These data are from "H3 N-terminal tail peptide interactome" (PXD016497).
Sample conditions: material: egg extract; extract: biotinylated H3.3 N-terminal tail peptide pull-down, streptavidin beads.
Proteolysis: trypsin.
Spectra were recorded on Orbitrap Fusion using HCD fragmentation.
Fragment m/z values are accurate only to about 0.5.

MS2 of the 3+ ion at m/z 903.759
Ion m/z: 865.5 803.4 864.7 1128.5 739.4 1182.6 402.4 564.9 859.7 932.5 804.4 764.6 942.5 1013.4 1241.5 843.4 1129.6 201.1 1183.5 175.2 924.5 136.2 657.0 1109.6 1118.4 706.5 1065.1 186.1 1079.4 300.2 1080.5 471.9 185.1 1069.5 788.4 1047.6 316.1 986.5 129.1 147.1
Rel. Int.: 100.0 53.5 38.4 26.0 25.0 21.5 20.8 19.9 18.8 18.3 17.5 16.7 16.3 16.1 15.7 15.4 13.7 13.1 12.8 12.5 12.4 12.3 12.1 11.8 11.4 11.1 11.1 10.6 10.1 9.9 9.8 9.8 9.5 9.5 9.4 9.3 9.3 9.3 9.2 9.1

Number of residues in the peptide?
The peptide has 24 residues.

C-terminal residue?
K, that is, lysine.

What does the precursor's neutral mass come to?
By the relation M = (m/z − 1.00728) × 3, M is 2708.255 Da.

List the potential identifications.
AYHEQLTVADITNACFEPANQM[Oxidation]VK
Posterior probability: 99%
Close rivals: none

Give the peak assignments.
y1 at 147.1, y6 at 706.5, y7 at 803.4, y7²⁺ at 402.4, y8 at 932.5, y9 at 1079.4, y10 at 1182.6, b7 at 843.4, b8 at 942.5, b8²⁺ at 471.9, b9 at 1013.4, b10 at 1128.5, b10²⁺ at 564.9, b11 at 1241.5, b14²⁺ at 764.6, y1-H2O at 129.1, b8-H2O at 924.5, imm(Y) at 136.2, y7+i at 804.4, b10+i at 1129.6, y10+i at 1183.5

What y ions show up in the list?
y1, y6, y7, y8, y9 and y10.